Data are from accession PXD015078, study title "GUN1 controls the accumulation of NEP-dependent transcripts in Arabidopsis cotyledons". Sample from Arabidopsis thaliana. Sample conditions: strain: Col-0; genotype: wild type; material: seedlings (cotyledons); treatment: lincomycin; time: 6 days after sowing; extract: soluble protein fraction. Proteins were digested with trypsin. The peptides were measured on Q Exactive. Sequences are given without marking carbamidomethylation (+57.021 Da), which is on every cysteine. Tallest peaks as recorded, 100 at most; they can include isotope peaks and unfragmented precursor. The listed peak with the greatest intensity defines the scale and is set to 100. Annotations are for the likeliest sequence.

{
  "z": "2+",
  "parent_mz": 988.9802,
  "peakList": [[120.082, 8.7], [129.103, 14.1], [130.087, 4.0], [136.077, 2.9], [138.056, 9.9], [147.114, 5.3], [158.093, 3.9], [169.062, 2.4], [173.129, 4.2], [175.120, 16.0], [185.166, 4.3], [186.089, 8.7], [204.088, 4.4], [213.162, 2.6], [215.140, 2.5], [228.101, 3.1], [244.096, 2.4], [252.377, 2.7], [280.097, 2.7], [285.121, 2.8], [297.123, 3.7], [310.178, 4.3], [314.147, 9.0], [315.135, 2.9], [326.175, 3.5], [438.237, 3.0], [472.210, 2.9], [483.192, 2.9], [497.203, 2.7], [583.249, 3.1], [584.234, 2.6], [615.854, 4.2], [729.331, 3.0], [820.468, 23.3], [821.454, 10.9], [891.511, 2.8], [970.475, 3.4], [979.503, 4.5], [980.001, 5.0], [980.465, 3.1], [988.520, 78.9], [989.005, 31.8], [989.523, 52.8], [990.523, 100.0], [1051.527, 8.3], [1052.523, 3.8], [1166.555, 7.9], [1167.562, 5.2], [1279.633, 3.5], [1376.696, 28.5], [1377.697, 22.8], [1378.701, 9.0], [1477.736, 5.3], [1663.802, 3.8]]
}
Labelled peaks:
  147.114 y1
  310.178 y2
  438.237 y3
  820.468 y7
  891.511 y8
  1051.527 y9
  1166.555 y10
  1279.633 y11
  1376.696 y12
  1477.736 y13
  1663.802 y15
  186.089 b2
  314.147 b3
  129.103 y1-H2O
  130.087 y1-NH3
  169.062 b2-NH3
  297.123 b3-NH3
  483.192 b5-NH3
  583.249 b6-H2O
  584.234 b6-NH3
  158.093 a2
  980.465 precursor-NH3++
  215.140 TL internal
  326.175 PLD internal
  136.077 imm(Y)
  1052.523 y9 M+1
  1167.562 y10 M+1
  1377.697 y12 M+1
  1378.701 y12 M+2
Peptide call: NAQGETPLDCAPATLQYK (confident)
Mods: only the fixed ones | Molecular formula: C84H133N23O30S | Calculated monoisotopic mass: 1975.9309 Da | Mass error: +7.5 ppm | Explained intensity: 36% | Cleavages seen: 12 of 17 | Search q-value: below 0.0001 | Order not shown by the fragments: N1-A2, G4-E5, P12-L15